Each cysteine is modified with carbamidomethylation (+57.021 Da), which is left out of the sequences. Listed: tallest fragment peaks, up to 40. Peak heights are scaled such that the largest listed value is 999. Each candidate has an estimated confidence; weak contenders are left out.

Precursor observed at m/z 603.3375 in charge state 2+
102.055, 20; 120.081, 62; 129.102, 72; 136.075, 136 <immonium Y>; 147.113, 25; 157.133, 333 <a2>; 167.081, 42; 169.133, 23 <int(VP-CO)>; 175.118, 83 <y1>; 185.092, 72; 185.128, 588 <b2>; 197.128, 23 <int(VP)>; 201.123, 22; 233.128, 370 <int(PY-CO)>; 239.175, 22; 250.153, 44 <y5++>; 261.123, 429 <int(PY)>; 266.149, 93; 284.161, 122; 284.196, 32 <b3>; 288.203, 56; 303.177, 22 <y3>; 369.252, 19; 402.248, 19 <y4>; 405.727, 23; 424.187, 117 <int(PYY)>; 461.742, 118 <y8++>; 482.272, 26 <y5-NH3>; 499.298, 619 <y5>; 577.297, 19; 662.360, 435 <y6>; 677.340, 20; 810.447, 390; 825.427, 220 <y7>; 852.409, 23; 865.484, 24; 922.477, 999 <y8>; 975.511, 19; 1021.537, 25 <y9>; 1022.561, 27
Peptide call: ALVPYYPVAGR [high, 99%]
Mods: none
Monoisotopic mass: 1204.6604 Da
Share of listed intensity explained: 80%
Bonds covered: 8 of 10
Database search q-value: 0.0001

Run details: The digestion used trypsin. Instrument used: Q Exactive.